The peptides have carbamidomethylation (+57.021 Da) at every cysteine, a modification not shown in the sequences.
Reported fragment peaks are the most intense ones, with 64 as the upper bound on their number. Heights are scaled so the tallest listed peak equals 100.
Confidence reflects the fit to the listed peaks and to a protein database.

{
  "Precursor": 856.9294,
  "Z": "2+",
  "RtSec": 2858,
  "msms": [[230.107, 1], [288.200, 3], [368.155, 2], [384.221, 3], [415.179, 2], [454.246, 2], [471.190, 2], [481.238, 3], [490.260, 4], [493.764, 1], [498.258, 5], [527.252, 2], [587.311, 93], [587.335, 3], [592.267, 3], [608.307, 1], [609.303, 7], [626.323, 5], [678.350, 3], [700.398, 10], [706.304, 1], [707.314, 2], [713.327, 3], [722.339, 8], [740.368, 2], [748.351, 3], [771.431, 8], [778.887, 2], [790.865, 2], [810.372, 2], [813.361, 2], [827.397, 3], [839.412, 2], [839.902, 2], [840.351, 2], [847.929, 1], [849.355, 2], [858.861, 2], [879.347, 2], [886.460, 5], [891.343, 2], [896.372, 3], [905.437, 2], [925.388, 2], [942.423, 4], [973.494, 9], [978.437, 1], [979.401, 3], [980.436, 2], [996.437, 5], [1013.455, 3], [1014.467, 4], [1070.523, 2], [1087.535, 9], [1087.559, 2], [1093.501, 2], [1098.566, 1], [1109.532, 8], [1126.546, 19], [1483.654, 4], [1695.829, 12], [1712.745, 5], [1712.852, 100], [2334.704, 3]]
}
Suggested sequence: VGINNQNSDAIPSDLR
Confidence: confident, 99%
Other contenders: none
PTMs: none; Molecular formula: C70H117N23O27; Monoisotopic mass: 1711.8489 Da; Precursor error: -2.7 ppm; Cleavages seen: 12 of 15; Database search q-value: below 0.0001; From protein: Vitamin K-dependent protein S (pros1, A0A8C9YEC7); Location: 124-139; Neutral mass: 1711.844 Da; Order taken from the database: V1-G2, S13-D14, L15-R16
Annotation: 1712.852 precursor; 587.311 y5; 1126.546 b11; 700.398 y6; 1087.535 y10; 973.494 y9; 1109.532 b11-17; 771.431 y7; 722.339 y13^2+; 609.303 b6-17; 626.323 b6; 886.460 y8; 996.437 b10-17; 498.258 b5; 1014.467 b10 isotope; 490.260 y4; 942.423 b9; 1013.455 b10; 713.327 y13-18^2+; 384.221 b4; 481.238 b5-17; 288.200 y2; 827.397 b8; 810.372 b8-17; 740.368 b7; 925.388 b9-17; 1070.523 y10-17; 471.190 int. NNQN; 778.887 y14^2+; 608.307 y11^2+; 847.929 precursor-18^2+

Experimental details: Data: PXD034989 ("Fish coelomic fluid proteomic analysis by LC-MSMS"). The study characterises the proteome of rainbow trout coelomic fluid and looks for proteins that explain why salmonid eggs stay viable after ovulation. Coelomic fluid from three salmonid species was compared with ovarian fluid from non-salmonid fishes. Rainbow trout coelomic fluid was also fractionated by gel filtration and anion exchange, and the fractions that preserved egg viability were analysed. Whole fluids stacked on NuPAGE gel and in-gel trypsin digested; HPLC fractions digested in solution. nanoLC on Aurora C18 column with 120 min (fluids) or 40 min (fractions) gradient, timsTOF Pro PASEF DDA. The proteins had been digested by trypsin. What were the spectra measured on? timsTOF Pro.